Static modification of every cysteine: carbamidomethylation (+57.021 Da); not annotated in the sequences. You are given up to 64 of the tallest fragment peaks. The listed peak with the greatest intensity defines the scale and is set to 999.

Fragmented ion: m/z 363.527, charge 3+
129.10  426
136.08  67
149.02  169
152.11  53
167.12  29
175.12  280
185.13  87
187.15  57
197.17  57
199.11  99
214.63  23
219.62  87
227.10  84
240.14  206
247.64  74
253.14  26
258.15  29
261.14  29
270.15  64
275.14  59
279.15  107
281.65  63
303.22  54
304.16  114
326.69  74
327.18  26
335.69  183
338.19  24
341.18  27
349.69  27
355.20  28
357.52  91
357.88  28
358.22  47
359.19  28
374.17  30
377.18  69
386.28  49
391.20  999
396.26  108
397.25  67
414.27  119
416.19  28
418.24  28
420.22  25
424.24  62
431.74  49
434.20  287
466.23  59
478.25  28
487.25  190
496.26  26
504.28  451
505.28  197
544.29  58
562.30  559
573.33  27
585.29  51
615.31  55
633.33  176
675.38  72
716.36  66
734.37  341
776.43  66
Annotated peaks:
mz,ion
175.12,y1
199.11,a2
219.62,b4-H2O++
227.10,b2
240.14,internal EK-H2O
258.15,internal EK
304.16,y2
341.18,internal EKT-H2O
349.69,b6++
355.20,b3
357.52,precursor-H2O+++
359.19,internal EKT
374.17,y3-NH3
391.20,y3
431.74,y7++
487.25,y4-NH3
496.26,y8++
504.28,y4
585.29,b5
615.31,y5-H2O
633.33,y5
716.36,y6-H2O
734.37,y6
Peptide call: PEKTELSER
Match confidence: 0.99
Mods: none
Bond coverage: 8 of 8
Organism: Homo sapiens
Measured neutral mass: 1087.559 Da
Residues the ladder does not order: none
Probable second peptide in the scan: KIATIGSDRK, charge 3, m/z 363.56; its peaks: y2 303.22, b4 414.27, y4 505.28, y5 562.30, y6 675.38, y7 776.43

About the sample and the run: organism=Homo sapiens. Peptides were fragmented with HCD.